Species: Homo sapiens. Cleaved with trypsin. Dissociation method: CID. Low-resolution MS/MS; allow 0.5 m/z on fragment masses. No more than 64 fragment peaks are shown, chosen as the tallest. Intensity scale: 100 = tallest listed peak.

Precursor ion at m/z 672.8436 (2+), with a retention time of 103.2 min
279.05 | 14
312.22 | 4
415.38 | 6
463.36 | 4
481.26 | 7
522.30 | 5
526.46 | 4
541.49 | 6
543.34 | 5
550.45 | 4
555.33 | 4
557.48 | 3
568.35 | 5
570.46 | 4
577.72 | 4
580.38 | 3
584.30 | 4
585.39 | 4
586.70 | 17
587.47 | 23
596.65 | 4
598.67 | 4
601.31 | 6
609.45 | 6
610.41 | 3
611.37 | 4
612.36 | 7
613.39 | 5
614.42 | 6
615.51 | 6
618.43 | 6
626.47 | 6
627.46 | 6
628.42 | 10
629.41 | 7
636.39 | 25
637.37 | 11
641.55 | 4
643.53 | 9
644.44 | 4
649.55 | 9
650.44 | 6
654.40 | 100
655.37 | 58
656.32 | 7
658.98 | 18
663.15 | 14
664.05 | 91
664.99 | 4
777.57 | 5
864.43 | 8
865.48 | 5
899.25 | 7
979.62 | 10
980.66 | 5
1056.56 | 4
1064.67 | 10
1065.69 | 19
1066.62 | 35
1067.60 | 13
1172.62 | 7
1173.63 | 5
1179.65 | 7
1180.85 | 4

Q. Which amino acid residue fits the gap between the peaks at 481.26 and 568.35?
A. The two peaks differ by 87.09; this matches serine (S), residue mass 87.03.

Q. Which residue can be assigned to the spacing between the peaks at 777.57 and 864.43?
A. gap=86.86; residue=serine (S); residue mass=87.03

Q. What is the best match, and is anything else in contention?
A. (+27.99)-HISDSVFLEAAK (good)

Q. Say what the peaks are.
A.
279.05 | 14 b2+
312.22 | 4 ?
415.38 | 6 ?
463.36 | 4 b4-H2O+
481.26 | 7 b4+
522.30 | 5 ?
526.46 | 4 ?
541.49 | 6 ?
543.34 | 5 ?
550.45 | 4 ?
555.33 | 4 ?
557.48 | 3 ?
568.35 | 5 b5+
570.46 | 4 ?
577.72 | 4 ?
580.38 | 3 ?
584.30 | 4 ?
585.39 | 4 ?
586.70 | 17 ?
587.47 | 23 ?
596.65 | 4 ?
598.67 | 4 ?
601.31 | 6 ?
609.45 | 6 ?
610.41 | 3 ?
611.37 | 4 ?
612.36 | 7 ?
613.39 | 5 ?
614.42 | 6 ?
615.51 | 6 ?
618.43 | 6 ?
626.47 | 6 ?
627.46 | 6 ?
628.42 | 10 ?
629.41 | 7 ?
636.39 | 25 ?
637.37 | 11 ?
641.55 | 4 ?
643.53 | 9 ?
644.44 | 4 ?
649.55 | 9 ?
650.44 | 6 ?
654.40 | 100 ?
655.37 | 58 ?
656.32 | 7 ?
658.98 | 18 ?
663.15 | 14 ?
664.05 | 91 parent-H2O++
664.99 | 4 ?
777.57 | 5 y7+
864.43 | 8 y8+
865.48 | 5 y8+ iso1
899.25 | 7 ?
979.62 | 10 y9+
980.66 | 5 y9+ iso1
1056.56 | 4 b9+
1064.67 | 10 ?
1065.69 | 19 ?
1066.62 | 35 y10+
1067.60 | 13 y10+ iso1
1172.62 | 7 ?
1173.63 | 5 ?
1179.65 | 7 y11+
1180.85 | 4 y11+ iso1

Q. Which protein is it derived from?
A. NAD-dependent malic enzyme, mitochondrial (ME2, P23368), residues 485 to 496.